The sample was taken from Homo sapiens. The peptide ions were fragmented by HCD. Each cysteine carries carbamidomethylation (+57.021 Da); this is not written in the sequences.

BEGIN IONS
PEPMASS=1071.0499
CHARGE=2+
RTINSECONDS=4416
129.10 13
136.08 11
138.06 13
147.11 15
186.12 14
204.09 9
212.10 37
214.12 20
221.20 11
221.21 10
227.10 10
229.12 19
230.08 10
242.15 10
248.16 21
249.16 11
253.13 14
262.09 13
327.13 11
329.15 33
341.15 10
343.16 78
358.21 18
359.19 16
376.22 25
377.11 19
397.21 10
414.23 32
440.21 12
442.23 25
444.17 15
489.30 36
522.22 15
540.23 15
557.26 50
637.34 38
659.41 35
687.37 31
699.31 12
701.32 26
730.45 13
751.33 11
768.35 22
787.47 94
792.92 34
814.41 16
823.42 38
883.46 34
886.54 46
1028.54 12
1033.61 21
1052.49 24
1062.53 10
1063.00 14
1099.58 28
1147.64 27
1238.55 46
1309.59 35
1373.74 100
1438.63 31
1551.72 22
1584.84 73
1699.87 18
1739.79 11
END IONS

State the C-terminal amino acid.
Lysine, i.e. K.

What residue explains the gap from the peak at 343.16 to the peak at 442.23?
Peak-to-peak difference 99.07; matches valine (V), residue mass 99.07.

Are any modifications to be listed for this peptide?
No, none to report.

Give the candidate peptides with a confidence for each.
LDNVDPNPENFVGAGIIQTK
How sure: confident, 99%

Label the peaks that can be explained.
147.11 (y1+) | 248.16 (y2+) | 376.22 (y3+) | 489.30 (y4+) | 659.41 (y6+) | 730.45 (y7+) | 787.47 (y8+) | 886.54 (y9+) | 1033.61 (y10+) | 1147.64 (y11+) | 1373.74 (y13+) | 687.37 (y13++) | 1584.84 (y15+) | 792.92 (y15++) | 1699.87 (y16+) | 229.12 (b2+) | 343.16 (b3+) | 442.23 (b4+) | 557.26 (b5+) | 768.35 (b7+) | 129.10 (y1-H2O+) | 358.21 (y3-H2O+) | 359.19 (y3-NH3+) | 540.23 (b5-NH3+) | 751.33 (b7-NH3+) | 414.23 (a4+) | 1062.53 (parent-NH3++) | 186.12 (int NV-CO) | 212.10 (int PN) | 214.12 (int NV) | 227.10 (int PE) | 230.08 (int DN) | 242.15 (int IQ) | 327.13 (int DPN) | 329.15 (int DNV) | 341.15 (int NPE) | 444.17 (int DNVD) | 699.31 (int PNPENF)

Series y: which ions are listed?
y1, y2, y3, y4, y6, y7, y8, y9, y10, y11, y13, y15 and y16.

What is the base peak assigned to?
m/z 1373.74 is assigned as y13+, that is, the last 13 residues (PENFVGAGIIQTK), charge 1+.